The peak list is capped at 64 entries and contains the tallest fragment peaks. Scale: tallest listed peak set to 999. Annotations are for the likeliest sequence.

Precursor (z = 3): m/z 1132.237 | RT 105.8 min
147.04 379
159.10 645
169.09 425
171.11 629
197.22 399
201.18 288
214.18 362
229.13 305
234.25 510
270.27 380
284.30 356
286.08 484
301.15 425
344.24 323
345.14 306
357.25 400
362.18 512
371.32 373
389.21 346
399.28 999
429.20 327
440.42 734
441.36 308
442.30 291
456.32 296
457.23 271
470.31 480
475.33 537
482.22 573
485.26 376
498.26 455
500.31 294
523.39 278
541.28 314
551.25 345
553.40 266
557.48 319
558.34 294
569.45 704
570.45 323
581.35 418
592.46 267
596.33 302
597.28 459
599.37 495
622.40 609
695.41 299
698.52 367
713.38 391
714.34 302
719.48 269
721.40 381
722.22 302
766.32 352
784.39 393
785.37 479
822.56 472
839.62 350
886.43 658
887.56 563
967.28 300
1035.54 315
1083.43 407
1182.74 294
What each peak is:
147.04 y1 +K
234.25 y2 +S
362.18 y3 +Q
475.33 y4 +L
622.40 y5 +M(ox)
785.37 y6 +Y
886.43 y7 +T
171.11 b2 +AV
270.27 b3 +V
399.28 b4 +E
456.32 b5 +G
569.45 b6 +L
1182.74 b12
159.10 W immonium
570.45 b6 isotope
Peptide call: AVVEGLEGTLNVPVSDTVNWTNNVTYM(ox)LQSK
ID confidence: secure
Calculated mass: 3393.6762 Da | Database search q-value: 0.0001 | Neutral mass: 3393.689 Da | Residues the ladder does not order: A1-V2, E7-V12, P13-V24

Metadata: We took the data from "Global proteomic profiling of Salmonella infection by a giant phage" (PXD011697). The biological material was derived from Salmonella phage SPN3US. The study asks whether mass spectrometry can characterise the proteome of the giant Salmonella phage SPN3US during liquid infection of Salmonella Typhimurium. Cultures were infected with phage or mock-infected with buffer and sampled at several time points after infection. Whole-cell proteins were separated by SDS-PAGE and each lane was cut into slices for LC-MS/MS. The sample: material: cells; medium: M9CA medium with glucose. Enzyme used for proteolysis: trypsin. The spectra were recorded on Orbitrap Fusion Lumos. Fragment masses are of low resolution, good to about 0.5 m/z.